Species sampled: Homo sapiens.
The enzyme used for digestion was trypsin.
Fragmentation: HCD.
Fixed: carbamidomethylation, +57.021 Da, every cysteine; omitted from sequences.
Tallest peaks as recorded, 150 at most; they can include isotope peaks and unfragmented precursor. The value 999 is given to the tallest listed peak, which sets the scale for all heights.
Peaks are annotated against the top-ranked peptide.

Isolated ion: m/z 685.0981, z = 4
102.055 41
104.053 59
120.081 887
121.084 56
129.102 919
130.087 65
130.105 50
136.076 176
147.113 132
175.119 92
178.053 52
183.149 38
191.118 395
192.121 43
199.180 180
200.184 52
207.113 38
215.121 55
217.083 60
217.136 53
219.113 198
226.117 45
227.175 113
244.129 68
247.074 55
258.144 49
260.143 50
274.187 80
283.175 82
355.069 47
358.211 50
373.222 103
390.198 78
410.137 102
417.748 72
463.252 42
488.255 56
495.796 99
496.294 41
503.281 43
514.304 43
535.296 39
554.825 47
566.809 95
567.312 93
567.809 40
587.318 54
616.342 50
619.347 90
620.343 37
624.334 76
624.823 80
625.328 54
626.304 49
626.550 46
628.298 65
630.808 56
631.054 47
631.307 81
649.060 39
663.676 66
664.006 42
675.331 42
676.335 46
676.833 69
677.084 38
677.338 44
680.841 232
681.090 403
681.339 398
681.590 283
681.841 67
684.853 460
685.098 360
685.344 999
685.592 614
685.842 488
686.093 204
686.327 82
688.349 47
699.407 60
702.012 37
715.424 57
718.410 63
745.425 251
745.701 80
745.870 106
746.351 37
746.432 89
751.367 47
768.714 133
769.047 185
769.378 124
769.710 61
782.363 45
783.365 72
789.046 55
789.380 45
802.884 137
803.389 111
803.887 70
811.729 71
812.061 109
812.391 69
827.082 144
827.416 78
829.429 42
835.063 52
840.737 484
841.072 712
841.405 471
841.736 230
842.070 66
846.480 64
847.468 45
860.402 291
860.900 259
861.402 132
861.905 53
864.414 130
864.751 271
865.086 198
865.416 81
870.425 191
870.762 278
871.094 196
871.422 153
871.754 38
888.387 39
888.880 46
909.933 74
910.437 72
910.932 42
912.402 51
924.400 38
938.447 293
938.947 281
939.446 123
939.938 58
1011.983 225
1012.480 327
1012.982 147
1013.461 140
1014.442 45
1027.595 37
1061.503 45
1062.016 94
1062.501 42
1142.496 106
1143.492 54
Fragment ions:
102.055 → immonium E
104.053 → immonium M
120.081 → immonium F
121.084 → immonium F 13C
129.102 → y_1-H2O+
130.087 → y_1-NH3+
130.105 → y_1-H2O+ 13C
136.076 → immonium Y
147.113 → y_1+
258.144 → y_2-H2O+
260.143 → b_2+
358.211 → b_6++
373.222 → b_3+
390.198 → y_3+
488.255 → b_4+
503.281 → y_4+
566.809 → y_9++
567.312 → y_9++ 13C
567.809 → y_9++ 13C2
616.342 → b_5+
624.334 → y_10++
624.823 → b_11++
625.328 → b_11++ 13C
628.298 → b_16+++
680.841 → precursor-NH3++++
681.090 → precursor-NH3++++ 13C
681.339 → precursor-NH3++++ 13C2
681.590 → precursor-NH3++++ 13C3
685.098 → precursor++++
685.344 → precursor++++ 13C
685.592 → precursor++++ 13C2
685.842 → precursor++++ 13C3
688.349 → y_11++
699.407 → y_6+
715.424 → b_6+
745.701 → b_19+++
745.870 → b_13++
789.046 → y_20+++
789.380 → y_20+++ 13C
802.884 → y_13++
803.389 → y_13++ 13C
803.887 → y_13++ 13C2
860.402 → y_14++
860.900 → y_14++ 13C
861.402 → y_14++ 13C2
861.905 → y_14++ 13C3
864.414 → b_22+++
864.751 → b_22+++ 13C
865.086 → b_22+++ 13C2
865.416 → b_22+++ 13C3
870.425 → y_22+++
870.762 → y_22+++ 13C
871.094 → y_22+++ 13C2
871.422 → y_22+++ 13C3
909.933 → y_15++
910.437 → y_15++ 13C
910.932 → y_15++ 13C2
938.447 → y_16++
938.947 → y_16++ 13C
939.446 → y_16++ 13C2
1011.983 → y_17++
1012.480 → y_17++ 13C
1012.982 → y_17++ 13C2
1061.503 → y_18++
ID: KMIDKVFGVDDNQDYNRPVINEK, 0.99
Chemical formula: C119H189N33O39S | Error: +3.3 ppm | Intensity explained: 58% | Species: Homo sapiens | Observed mass: 2736.363 Da